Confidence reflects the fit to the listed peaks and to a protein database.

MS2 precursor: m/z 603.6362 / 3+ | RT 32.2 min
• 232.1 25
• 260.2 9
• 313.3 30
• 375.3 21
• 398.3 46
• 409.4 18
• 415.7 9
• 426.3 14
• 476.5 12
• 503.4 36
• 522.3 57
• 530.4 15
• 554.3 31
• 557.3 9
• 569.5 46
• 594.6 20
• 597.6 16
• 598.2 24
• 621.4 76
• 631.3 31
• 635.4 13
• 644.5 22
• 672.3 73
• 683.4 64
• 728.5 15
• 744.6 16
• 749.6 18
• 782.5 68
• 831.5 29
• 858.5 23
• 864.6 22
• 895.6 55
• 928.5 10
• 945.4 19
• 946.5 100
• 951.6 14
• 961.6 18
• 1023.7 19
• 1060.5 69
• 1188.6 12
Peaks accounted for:
m/z 375.3: y6²⁺
m/z 409.4: y3
m/z 476.5: y8²⁺
m/z 522.3: y4
m/z 557.3: b5
m/z 569.5: y9²⁺
m/z 621.4: y5
m/z 635.4: b11-H2O²⁺
m/z 644.5: b11²⁺
m/z 672.3: b6
m/z 744.6: b13²⁺
m/z 749.6: y6
m/z 858.5: b7
m/z 864.6: y7
m/z 945.4: b8
m/z 951.6: y8
m/z 1060.5: b9
m/z 1188.6: b10
Assignment: AAREEDWSDKVLSFR
Confidence in the match: high, 99%
Alternatives: none
Chemical formula: C79H121N23O26 | Share of listed intensity explained: 44% | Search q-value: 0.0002 | Neutral mass: 1807.887 Da | Residues the ladder does not order: A1-E5, F14-R15

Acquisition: The sample: run type: fraction series; organism: Candidatus Nanohaloarchaeum antarcticus with Halorubrum lacusprofundi (enrichment co-culture); material: cells (whole cell protein extract); extract: SDS-PAGE gel slice, in-gel trypsin digest; fraction: gel slice below 52 kDa. Digestion: trypsin. Spectrometer: Orbitrap Fusion Lumos. Fragment m/z values are accurate only to about 0.5.